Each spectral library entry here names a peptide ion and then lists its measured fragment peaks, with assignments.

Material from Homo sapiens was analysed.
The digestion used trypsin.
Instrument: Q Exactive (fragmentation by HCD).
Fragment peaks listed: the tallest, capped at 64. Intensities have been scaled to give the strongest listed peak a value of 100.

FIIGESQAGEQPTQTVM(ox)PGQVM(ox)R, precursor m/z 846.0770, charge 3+
120.081 12.3 = imm. F
162.020 4.0
165.649 2.6
166.086 3.3
171.113 6.6 = internal-IG
173.129 3.1
175.119 10.9 = y1
181.097 7.3 = internal-PT-H2O
187.071 4.3 = internal-GE
189.203 2.7
199.108 5.6 = internal-PT
212.103 5.2
216.098 2.9 = internal-SQ
233.165 46.4 = a2
240.099 3.4 = internal-EQ-H2O
258.109 11.3 = internal-EQ
261.160 47.9 = b2
274.103 4.8 = internal-GES
294.951 5.5
300.155 5.9 = internal-IGE
309.155 14.4 = internal-QPT-H2O
315.129 4.4 = internal-GEQ
322.154 4.7 = y2
327.166 17.1 = internal-QPT
334.136 4.0
352.182 21.9 = y6(2+)
386.165 3.9 = internal-QAGE
410.205 17.2
421.222 5.3 = y3
425.699 5.5 = y7(2+)
447.225 6.6
485.393 3.6
542.302 6.6 = b5-H2O
560.311 3.8 = b5
606.304 5.9 = y5
610.322 5.0
639.358 65.9 = y6-CH4SO
688.835 6.1 = y12(2+)
703.356 100.0 = y6
713.708 4.9
722.394 14.8
786.393 35.6 = y7-CH4SO
821.451 6.0
850.397 40.6 = y7
885.454 13.6 = b9-H2O
900.401 11.9
949.457 14.0 = y8
986.513 14.8 = y9-CH4SO
1050.512 14.7 = y9
1114.562 5.0 = y10-CH4SO
1160.559 19.0 = b11
1312.663 4.8 = y12-CH4SO
Reliability: 99%

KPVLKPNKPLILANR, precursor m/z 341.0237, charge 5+
129.102 46.7
133.322 2.7
158.093 3.8 = y1-NH3
169.133 22.2 = internal-PV-CO
175.119 41.7 = y1
180.603 6.1 = y3(2+)
183.150 4.8
195.076 3.1
197.129 24.2 = internal-PV
211.145 5.3 = b4-NH3(2+)
212.104 3.6 = internal-PN
213.992 3.3
226.155 4.7 = b2
228.172 3.9
232.004 3.4
234.971 3.5
238.082 3.4
242.186 6.2 = internal-LK
255.108 13.9
256.002 7.5
271.999 15.5
272.135 43.8 = y2-NH3
272.970 5.1
285.279 5.4
289.162 87.4 = y2
300.130 16.8
310.213 6.5 = internal-PVL
318.216 4.9
325.227 3.9 = b3
343.173 18.1 = y3-NH3
357.578 5.7
357.908 5.1
358.247 6.2
360.199 100.0 = y3
363.248 5.8
363.584 7.0
382.264 4.5
395.270 39.8
400.944 46.8
401.613 24.9
410.274 4.4 = b11(3+)
432.966 5.4
438.307 14.4 = b4
473.284 5.1 = y4
480.322 14.1
480.830 4.7
485.570 5.1
536.868 47.6
558.372 6.7 = b10(2+)
558.872 6.9 = b10(2+) M+1
593.407 16.2
635.421 7.8
663.414 5.9
Reliability: 99%

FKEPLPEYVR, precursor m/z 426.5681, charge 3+
120.081 24.6 = imm. F
129.102 37.9
136.075 16.3 = imm. Y
147.113 3.1
175.119 31.6 = y1
183.149 8.5 = internal-PL-CO
197.165 3.0
199.107 17.4 = internal-EP-CO
201.123 3.0
209.092 3.4 = internal-EP-H2O
211.144 3.0 = internal-PL
227.102 19.8 = internal-EP
228.633 9.0
235.143 3.3
237.638 10.4
240.134 3.9
242.186 4.4
243.138 3.6
244.092 3.4
251.636 4.3 = b4(2+)
258.157 3.8 = b2-H2O
259.143 3.0 = b2-NH3
262.665 3.7
268.128 2.8
274.186 3.6 = y2
276.171 25.0 = b2
285.684 7.2
286.136 4.4
291.044 14.3
292.173 3.0
294.181 26.1
301.187 3.6
323.172 4.2 = y5-H2O(2+)
327.205 7.4
332.176 48.9 = y5(2+)
357.176 3.1
383.192 16.9
387.201 18.9 = b3-H2O
390.166 7.4 = internal-PEY
405.210 21.1 = b3
408.974 3.7
420.223 3.4 = y3-NH3
437.250 44.1 = y3
451.195 9.4
468.279 3.8 = internal-KEPL
473.276 9.7
485.269 12.3
486.284 3.3
496.276 9.5
502.223 20.2
502.274 8.5
548.281 10.3 = y4-H2O
566.217 19.4
566.296 41.8 = y4
570.365 3.1
583.345 32.1
598.352 12.7
615.321 9.9
627.320 6.8
641.334 3.3
663.344 100.0 = y5
679.311 4.2
753.457 3.5
1114.274 2.8
Reliability: 99%

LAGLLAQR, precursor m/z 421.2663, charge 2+
120.081 5.5
123.989 3.0
136.075 3.3
143.118 25.2
149.024 2.9
157.133 53.6 = a2
162.019 3.4
171.113 21.7
173.128 12.3
175.119 24.1 = y1
183.113 2.6
184.001 11.6
185.128 30.5 = b2
210.025 88.3
214.155 3.0 = a3
242.150 31.9 = b3
250.988 4.9
254.150 3.8
255.145 12.8
270.144 2.3
272.170 3.3
283.139 3.0
284.010 12.8
284.197 2.5 = internal-GLL
286.151 3.5 = y2-NH3
307.009 29.6
325.219 3.6
327.239 8.9 = a4
327.700 3.1
355.234 4.3 = b4
357.187 2.6 = y3-NH3
374.213 30.5 = y3
470.271 2.8 = y4-NH3
472.288 46.9
487.299 49.6 = y4
571.356 24.4
600.381 3.9 = y5
657.407 100.0 = y6
670.390 11.9
672.403 37.4
725.432 3.3
728.445 57.2 = y7
743.440 9.8
860.506 3.2
Reliability: 99%